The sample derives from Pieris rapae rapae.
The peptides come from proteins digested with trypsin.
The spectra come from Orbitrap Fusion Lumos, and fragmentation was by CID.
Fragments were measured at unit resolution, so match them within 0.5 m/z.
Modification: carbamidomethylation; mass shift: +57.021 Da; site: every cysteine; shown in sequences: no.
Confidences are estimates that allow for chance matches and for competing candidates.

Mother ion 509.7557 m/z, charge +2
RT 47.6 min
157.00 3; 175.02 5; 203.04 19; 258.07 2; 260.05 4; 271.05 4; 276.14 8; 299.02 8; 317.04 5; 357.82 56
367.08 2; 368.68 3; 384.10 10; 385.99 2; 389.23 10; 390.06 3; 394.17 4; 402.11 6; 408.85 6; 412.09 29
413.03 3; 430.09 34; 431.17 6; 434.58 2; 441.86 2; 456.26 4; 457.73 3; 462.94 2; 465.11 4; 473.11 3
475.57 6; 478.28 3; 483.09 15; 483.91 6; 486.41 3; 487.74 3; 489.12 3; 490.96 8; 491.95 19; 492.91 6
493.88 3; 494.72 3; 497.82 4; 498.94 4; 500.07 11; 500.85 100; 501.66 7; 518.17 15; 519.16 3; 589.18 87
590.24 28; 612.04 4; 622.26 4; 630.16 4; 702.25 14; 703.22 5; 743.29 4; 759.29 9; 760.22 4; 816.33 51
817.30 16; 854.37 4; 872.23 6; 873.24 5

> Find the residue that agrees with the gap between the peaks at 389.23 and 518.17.
It works out to 128.94, which fits glutamate (E) (residue mass 129.04).

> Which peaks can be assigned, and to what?
175.02	a2
203.04	b2
258.07	y2-H2O
260.05	b3
276.14	y2
299.02	b4-H2O
317.04	b4
389.23	y3
390.06	y3 13C
412.09	b5-H2O
413.03	b5-H2O 13C
430.09	b5
431.17	b5 13C
483.09	b6-H2O
483.91	b6-H2O 13C
500.85	p-H2O^2+
518.17	y4
519.16	y4 13C
589.18	y5
590.24	y5 13C
630.16	b7
702.25	y6
703.22	y6 13C
743.29	b8
759.29	y7
760.22	y7 13C
816.33	y8
817.30	y8 13C
854.37	b9-H2O
872.23	b9

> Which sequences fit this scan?
1) SDGGLAEIEK [99%]

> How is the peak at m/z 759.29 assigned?
The identity of the m/z 759.29 peak is y7: the last 7 residues (GLAEIEK), charge 1+.

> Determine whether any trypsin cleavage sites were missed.
No missed sites.